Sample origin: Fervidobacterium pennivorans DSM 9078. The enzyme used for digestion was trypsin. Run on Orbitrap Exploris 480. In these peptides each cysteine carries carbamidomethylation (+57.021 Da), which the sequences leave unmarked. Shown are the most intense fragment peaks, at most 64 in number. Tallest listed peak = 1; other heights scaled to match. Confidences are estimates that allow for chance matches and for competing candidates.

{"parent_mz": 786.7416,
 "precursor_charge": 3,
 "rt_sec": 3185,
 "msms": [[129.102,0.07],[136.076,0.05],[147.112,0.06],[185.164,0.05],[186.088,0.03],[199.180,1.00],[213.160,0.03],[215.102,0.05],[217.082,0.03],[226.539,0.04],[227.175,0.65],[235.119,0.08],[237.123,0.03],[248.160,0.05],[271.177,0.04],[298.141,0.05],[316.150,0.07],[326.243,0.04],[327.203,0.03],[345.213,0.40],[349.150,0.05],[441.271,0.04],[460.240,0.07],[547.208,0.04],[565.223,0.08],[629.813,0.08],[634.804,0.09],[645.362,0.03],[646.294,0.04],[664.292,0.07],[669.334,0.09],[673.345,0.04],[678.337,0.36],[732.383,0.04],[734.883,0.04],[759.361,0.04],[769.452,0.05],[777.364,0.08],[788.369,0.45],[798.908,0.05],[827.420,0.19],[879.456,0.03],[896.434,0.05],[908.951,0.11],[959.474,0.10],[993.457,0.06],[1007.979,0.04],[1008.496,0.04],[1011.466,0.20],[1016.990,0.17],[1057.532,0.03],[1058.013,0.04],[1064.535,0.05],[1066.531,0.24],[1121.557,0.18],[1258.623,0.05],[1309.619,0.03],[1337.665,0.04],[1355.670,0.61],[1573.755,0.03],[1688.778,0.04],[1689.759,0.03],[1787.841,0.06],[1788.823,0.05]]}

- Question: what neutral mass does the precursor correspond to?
  2357.203 Da, which is the difference m/z − 1.00728 multiplied by 3.

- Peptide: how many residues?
  24 residues in total.

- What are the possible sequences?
  IIVDTYGGAIPHGGGAFSGKDPTK
Probability correct: 99%
Not ruled out: none

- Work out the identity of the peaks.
  199.180: a2; 227.175: b2; 1355.670: y14; 345.213: y3; 678.337: y14(2+); 1066.531: y22(2+); 827.420: y18(2+); 1121.557: y12; 1016.990: y21(2+); 908.951: y19(2+); 959.474: y20(2+); 669.334: y14-18(2+); 629.813: y13(2+); 235.119: int(PH); 316.150: int(VDT); 460.240: y4; 129.102: y1-18; 147.112: y1; 1258.623: y13; 349.150: int(YGGA); 215.102: int(VD); 136.076: imm. Y; 1064.535: y11; 248.160: y2; 185.164: int(IV-28); 798.908: y17(2+); 298.141: int(VDT-18); 1337.665: y14-18; 326.243: b3; 732.383: y7; 1058.013: y22-17(2+); 734.883: y15(2+); 441.271: b4; 1007.979: y21-18(2+); 186.088: int(GGA); 217.082: int(DT); 213.160: int(IV); 645.362: y6; 327.203: y3-18; 879.456: y8

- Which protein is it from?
  S-adenosylmethionine synthase (metK, H9UAG0), residues 258 to 281.